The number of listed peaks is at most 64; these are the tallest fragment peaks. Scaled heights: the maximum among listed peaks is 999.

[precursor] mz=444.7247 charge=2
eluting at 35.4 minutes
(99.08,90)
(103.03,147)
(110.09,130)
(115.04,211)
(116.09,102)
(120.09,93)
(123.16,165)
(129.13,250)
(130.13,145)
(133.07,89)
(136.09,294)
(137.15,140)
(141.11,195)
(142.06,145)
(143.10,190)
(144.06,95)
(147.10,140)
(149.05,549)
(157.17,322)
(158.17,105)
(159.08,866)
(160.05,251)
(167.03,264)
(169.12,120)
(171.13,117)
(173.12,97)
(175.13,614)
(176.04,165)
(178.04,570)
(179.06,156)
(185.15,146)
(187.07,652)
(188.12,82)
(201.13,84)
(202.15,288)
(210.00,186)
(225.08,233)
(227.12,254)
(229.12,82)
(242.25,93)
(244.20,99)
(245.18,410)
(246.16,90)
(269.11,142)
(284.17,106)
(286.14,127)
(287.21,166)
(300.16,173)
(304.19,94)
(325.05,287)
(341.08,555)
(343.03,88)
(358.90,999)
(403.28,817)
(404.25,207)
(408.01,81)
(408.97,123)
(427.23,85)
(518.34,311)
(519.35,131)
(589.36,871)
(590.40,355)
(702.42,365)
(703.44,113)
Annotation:
y1: 175.13
y2: 304.19
y3: 403.28
y4: 518.34
y5: 589.36
y6: 702.42
b2: 187.07
b3: 300.16
y1-H2O: 157.17
y2-NH3: 287.21
b2-H2O: 169.12
a2: 159.08
y2-H2O or y5-H2O^2: 286.14
y3 M+1: 404.25
y4 M+1: 519.35
y5 M+1: 590.40
y6 M+1: 703.44
Likeliest peptide: DALADVER, 0.99
Modified residues: none
Calculated monoisotopic mass: 887.4349 Da
Mass error: -0.0 ppm
Matched intensity: 40%
Bonds covered: 6 of 7
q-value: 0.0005
Neutral mass: 887.435 Da
Residues whose order the peaks leave open: D1-A2

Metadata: The protease here was trypsin. Fragmentation was done with HCD. Expect fragment mass errors of up to 0.5 m/z.